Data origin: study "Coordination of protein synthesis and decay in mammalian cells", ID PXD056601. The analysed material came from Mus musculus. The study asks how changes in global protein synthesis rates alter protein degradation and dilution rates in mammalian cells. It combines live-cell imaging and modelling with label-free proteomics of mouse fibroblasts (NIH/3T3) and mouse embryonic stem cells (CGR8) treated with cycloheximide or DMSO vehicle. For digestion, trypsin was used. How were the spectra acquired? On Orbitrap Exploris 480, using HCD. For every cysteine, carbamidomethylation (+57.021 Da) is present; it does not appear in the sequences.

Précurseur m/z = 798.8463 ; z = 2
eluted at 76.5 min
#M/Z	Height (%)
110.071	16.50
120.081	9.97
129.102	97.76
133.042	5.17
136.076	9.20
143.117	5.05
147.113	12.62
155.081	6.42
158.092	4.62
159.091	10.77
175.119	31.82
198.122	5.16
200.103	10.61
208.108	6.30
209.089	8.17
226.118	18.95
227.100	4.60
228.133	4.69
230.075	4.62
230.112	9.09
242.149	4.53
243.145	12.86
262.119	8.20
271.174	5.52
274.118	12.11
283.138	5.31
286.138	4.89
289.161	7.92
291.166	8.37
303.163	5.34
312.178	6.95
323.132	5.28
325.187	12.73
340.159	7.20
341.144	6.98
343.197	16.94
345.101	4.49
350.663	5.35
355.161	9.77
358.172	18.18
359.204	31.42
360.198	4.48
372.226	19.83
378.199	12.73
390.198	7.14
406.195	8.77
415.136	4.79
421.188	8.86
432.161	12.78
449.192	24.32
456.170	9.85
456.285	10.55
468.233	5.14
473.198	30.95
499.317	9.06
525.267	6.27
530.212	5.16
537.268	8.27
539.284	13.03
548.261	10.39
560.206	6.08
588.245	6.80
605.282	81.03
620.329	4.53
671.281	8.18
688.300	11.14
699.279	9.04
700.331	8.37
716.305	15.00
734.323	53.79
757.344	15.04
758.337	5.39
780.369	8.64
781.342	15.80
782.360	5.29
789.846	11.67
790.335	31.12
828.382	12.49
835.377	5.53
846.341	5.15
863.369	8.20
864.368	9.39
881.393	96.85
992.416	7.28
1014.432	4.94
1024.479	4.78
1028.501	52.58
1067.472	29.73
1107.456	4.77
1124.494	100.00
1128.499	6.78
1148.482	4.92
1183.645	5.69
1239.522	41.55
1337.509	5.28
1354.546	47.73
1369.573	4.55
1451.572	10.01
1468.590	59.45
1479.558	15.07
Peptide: KNDDGWFEGVCNR (near certain, 99%)
PTMs: only the fixed ones | Monoisotopic mass: 1595.6787 Da | Mass error: -0.4 ppm | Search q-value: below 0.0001 | Order taken from the database: none
Identified fragments: 1124.494 = y9+, 881.393 = y7+, 605.282 = y5+, 1468.590 = y12+, 734.323 = y6+, 1354.546 = y11+, 1239.522 = y10+, 175.119 = y1+, 790.335 = parent-NH3++, 473.198 = b4+, 1067.472 = y8+, 449.192 = y3+, 226.118 = b2-NH3+, 358.172 = b3+, 716.305 = b6+, 243.145 = b2+, 432.161 = y3-NH3+, 789.846 = parent-H2O++, 688.300 = a6+, 159.091 = imm(W), 548.261 = y4+, 1451.572 = y12-NH3+, 120.081 = imm(F), 456.170 = b4-NH3+, 864.368 = y7-NH3+, 699.279 = b6-NH3+, 863.369 = b7+, 289.161 = y2+, 992.416 = b8+, 340.159 = b3-H2O+, 341.144 = b3-NH3+, 835.377 = a7+, 133.042 = imm(C(cam)), 846.341 = b7-NH3+, 286.138 = int. EGV, 158.092 = y1-NH3+, 230.075 = int. ND